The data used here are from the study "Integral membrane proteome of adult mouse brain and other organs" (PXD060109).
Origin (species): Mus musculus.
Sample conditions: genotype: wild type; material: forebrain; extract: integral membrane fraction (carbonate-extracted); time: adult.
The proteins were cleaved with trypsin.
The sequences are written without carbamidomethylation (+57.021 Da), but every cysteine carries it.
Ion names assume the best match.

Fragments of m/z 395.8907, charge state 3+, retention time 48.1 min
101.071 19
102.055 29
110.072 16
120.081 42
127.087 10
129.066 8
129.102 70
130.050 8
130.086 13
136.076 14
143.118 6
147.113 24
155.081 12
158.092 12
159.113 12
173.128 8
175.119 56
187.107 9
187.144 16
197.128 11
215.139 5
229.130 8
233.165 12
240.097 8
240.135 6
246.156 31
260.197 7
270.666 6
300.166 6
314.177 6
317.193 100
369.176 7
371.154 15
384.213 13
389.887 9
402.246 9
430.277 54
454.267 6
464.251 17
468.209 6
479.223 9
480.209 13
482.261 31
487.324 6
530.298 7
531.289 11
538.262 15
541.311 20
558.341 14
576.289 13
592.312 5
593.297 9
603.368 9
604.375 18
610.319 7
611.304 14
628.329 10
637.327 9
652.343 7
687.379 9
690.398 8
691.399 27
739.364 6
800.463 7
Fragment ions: 175.119 (y1 +R); 246.156 (y2 +A); 317.193 (y3 +A); 430.277 (y4 +L); 558.341 (y5 +Q); 687.379 (y6 +E); 800.463 (y7 +L); 628.329 (b5); 158.092 (y1-17); 229.130 (y2-17); 300.166 (y3-17); 541.311 (y5-17); 240.097 (b2-18); 369.176 (b3-17); 482.261 (b4-17); 610.319 (b5-18); 611.304 (b5-17); 739.364 (b6-17); 101.071 (a1); 389.887 (p-18(3+)); 102.055 (immonium E)
Candidate: QEKLEQLAAR
Match confidence: 99%
PTMs: none
Chemical formula: C50H88N16O17
Calculated monoisotopic mass: 1184.6513 Da
Error: -0.9 ppm
Share of listed intensity explained: 45%
Backbone bonds with an ion: 7 of 9
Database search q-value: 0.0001
Protein's organism: Mus musculus
Observed mass: 1184.650 Da
Order not fixed by the main ion series: Q1-K3